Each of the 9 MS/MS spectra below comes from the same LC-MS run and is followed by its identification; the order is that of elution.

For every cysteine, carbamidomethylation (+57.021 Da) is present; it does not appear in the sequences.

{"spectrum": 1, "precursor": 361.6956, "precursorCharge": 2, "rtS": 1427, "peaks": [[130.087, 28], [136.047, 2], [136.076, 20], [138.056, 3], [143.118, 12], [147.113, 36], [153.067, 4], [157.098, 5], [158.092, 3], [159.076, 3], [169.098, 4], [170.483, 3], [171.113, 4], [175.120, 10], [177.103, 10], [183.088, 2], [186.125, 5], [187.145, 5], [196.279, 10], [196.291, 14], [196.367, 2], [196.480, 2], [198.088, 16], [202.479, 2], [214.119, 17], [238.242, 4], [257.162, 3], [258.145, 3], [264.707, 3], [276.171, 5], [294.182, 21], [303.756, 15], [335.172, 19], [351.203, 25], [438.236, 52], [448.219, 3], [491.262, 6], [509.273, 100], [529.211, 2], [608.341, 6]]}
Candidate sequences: {"GGVASGFK": "high"}
Ion assignments: y1-NH3 at 130.087; VA-CO internal at 143.118; y1 at 147.113; GV internal at 157.098; AS internal at 159.076; VA internal at 171.113; a3 at 186.125; b3 at 214.119; VAS internal at 258.145; y2-H2O at 276.171; y2 at 294.182; y3 at 351.203; y4 at 438.236; y5-H2O at 491.262; y5 at 509.273; y6 at 608.341

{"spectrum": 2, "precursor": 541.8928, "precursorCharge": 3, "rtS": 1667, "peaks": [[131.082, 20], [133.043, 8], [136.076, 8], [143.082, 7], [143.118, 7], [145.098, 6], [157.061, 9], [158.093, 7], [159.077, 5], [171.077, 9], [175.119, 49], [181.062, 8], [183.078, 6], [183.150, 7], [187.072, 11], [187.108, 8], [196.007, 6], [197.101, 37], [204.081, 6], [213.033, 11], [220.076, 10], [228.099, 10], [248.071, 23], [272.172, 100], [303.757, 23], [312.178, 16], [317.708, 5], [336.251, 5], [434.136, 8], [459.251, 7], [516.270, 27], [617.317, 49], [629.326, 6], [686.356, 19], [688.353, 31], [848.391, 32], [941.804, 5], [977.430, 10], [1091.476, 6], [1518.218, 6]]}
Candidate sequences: {"SCADVNECATGFHR": "high"}
Ion assignments: TG-CO internal at 131.082; imm. C(cam) at 133.043; y1-NH3 at 158.093; TG internal at 159.077; y1 at 175.119; AD internal at 187.072; a2 at 220.076; b2 at 248.071; y2 at 312.178; b4 at 434.136; y3 at 459.251; y4 at 516.270; y5 at 617.317; y6 at 688.353; y7 at 848.391; y8 at 977.430; y9 at 1091.476

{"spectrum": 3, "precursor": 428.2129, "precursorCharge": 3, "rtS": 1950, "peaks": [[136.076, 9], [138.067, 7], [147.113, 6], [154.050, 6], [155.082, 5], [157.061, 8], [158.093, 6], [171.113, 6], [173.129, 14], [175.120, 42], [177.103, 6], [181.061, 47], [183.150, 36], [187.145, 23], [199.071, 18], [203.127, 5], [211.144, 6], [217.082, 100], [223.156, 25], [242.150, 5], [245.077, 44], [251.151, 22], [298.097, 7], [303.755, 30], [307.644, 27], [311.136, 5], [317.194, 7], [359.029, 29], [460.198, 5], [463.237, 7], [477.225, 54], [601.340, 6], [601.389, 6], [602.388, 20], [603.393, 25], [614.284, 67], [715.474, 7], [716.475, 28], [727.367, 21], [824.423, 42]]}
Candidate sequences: {"DELTPLHCAAR": "high"}
Ion assignments: y1-NH3 at 158.093; y1 at 175.120; PL-CO internal at 183.150; PL internal at 211.144; a2 at 217.082; LH-CO internal at 223.156; b2 at 245.077; LH internal at 251.151; HC internal at 298.097; y5++ at 307.644; y3 at 317.194; y4-NH3 at 460.198; y8++ at 463.237; y4 at 477.225; y5 at 614.284; y6 at 727.367; y7 at 824.423

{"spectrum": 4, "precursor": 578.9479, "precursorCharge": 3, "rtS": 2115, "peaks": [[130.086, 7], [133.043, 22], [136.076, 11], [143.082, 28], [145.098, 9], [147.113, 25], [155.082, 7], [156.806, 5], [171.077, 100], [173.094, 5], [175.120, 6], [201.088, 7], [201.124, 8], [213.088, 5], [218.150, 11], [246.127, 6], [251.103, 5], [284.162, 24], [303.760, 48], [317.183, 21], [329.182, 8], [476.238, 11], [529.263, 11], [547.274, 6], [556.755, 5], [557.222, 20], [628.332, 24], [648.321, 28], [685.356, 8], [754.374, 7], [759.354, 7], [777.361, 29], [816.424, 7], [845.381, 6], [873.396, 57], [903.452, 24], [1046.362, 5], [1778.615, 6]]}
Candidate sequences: {"KVEDGVGCLETAEEAK": "high"}
Ion assignments: y1-NH3 at 130.086; imm. C(cam) at 133.043; y1 at 147.113; y2-NH3 at 201.124; y2 at 218.150; y3-H2O at 329.182; y4 at 476.238; b5 at 529.263; y5 at 547.274; b6 at 628.332; y6 at 648.321; b7 at 685.356; b14++ at 759.354; y7 at 777.361; b8 at 845.381

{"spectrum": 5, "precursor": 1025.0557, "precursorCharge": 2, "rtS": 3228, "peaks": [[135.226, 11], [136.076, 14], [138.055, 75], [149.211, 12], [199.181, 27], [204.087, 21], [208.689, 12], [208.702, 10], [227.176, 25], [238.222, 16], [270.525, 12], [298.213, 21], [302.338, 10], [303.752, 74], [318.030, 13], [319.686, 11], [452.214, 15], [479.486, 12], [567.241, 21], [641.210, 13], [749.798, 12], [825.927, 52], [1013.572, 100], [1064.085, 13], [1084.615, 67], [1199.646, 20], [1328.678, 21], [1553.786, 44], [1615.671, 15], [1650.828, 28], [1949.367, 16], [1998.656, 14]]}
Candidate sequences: {"ILATPPQEDAPSVNITNIR": "fairly high"}
Ion assignments: a2 at 199.181; b2 at 227.176; b3 at 298.213; PPQE internal at 452.214; PPQED internal at 567.241; y15++ at 825.927; y9 at 1013.572; y10 at 1084.615; y11 at 1199.646; y12 at 1328.678; y14 at 1553.786; y15 at 1650.828

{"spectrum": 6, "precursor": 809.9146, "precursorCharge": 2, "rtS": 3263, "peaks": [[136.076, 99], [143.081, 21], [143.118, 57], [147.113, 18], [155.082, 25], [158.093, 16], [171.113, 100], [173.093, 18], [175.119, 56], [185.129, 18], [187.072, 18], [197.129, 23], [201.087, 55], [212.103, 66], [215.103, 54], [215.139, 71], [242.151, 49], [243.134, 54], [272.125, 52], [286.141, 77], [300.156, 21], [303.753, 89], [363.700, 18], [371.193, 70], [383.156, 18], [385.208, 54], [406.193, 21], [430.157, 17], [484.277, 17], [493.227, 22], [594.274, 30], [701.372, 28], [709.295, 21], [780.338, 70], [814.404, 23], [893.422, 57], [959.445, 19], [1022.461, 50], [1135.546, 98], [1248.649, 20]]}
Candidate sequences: {"VAAEILEIADTSSGDK": "high"}
Ion assignments: AA internal at 143.081; a2 at 143.118; y1 at 147.113; b2 at 171.113; AE-CO internal at 173.093; IA internal at 185.129; AD internal at 187.072; AE internal at 201.087; EI-CO internal at 215.139; b3 at 242.151; EI internal at 243.134; AAE internal at 272.125; IAD internal at 300.156; b4 at 371.193; AAEI internal at 385.208; y4 at 406.193; b5 at 484.277; y5 at 493.227; y6 at 594.274; y7 at 709.295; y8 at 780.338; y9 at 893.422; y10 at 1022.461; y11 at 1135.546

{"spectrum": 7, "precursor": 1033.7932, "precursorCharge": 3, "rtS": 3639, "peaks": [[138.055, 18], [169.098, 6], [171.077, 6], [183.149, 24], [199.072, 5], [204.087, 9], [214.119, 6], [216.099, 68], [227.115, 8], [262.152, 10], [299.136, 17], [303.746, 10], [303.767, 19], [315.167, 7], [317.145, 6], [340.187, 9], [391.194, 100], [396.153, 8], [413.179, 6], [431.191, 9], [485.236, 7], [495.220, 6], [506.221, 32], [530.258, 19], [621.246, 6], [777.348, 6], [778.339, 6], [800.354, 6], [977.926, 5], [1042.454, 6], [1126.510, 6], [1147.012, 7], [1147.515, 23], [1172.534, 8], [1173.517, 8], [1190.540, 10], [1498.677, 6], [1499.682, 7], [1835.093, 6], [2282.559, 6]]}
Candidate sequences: {"TNTNVTCPIECFM(ox)PLDVQADRDDSRE": "fairly high"}
Ion assignments: b2-NH3 at 199.072; NV internal at 214.119; b2 at 216.099; b3-H2O at 299.136; TNV internal at 315.167; b3 at 317.145; PIE internal at 340.187; y3 at 391.194; b4-H2O at 413.179; b4 at 431.191; y4 at 506.221; b5 at 530.258; y5 at 621.246; y6 at 777.348; y10-H2O at 1172.534; y10-NH3 at 1173.517; y10 at 1190.540; y13-NH3 at 1498.677; y13-NH3 M+1 at 1499.682

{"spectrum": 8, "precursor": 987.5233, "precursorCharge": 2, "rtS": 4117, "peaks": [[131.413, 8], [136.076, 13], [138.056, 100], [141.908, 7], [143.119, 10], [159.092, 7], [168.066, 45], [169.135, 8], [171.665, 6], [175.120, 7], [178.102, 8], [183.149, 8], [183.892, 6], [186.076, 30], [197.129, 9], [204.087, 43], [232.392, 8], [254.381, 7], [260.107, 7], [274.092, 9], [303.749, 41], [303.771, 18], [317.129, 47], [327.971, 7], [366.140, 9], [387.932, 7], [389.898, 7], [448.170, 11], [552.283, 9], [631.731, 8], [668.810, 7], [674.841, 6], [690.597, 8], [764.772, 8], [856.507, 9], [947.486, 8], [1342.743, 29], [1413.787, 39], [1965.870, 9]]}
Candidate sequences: {"CVGMIAGGTGITPMLQVIR": "fairly high"}
Ion assignments: y1 at 175.120; b2 at 260.107; b3 at 317.129; b4 at 448.170; y7 at 856.507; y13 at 1342.743; y14 at 1413.787

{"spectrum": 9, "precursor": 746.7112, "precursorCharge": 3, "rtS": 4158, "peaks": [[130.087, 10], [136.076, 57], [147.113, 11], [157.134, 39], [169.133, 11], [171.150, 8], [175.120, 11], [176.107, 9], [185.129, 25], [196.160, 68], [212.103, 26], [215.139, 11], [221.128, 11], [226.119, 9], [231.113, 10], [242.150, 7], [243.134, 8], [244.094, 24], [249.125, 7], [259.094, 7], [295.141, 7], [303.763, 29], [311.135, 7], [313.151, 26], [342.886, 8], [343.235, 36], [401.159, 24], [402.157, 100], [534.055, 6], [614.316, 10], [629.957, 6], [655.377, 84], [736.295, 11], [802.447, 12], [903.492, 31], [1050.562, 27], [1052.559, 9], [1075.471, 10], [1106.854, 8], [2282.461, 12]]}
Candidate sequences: {"ALQDFEEGNAIFTFPNTPVK": "fairly high"}
Ion assignments: y1-NH3 at 130.087; y1 at 147.113; a2 at 157.134; b2 at 185.129; PNT-H2O internal at 295.141; PNT internal at 313.151; y3 at 343.235; y6 at 655.377; y7 at 802.447; y8 at 903.492; y9 at 1050.562; b10 at 1075.471

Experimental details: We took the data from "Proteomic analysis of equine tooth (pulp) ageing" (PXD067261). In terms of species, the sample is from Equus caballus. Label-free proteomics of horse cheek tooth dental pulp to characterise protein changes with ageing and dental disease. Teeth came from mature adult, old healthy and diseased (apical infection) horses, with old healthy teeth as age-matched controls for disease. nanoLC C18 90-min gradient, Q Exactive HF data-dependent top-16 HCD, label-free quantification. Conditions of this sample: material: dental pulp of cheek tooth; extract: guanidine hydrochloride extract. Proteolysis was carried out with trypsin. The peptides were measured on Q Exactive HF.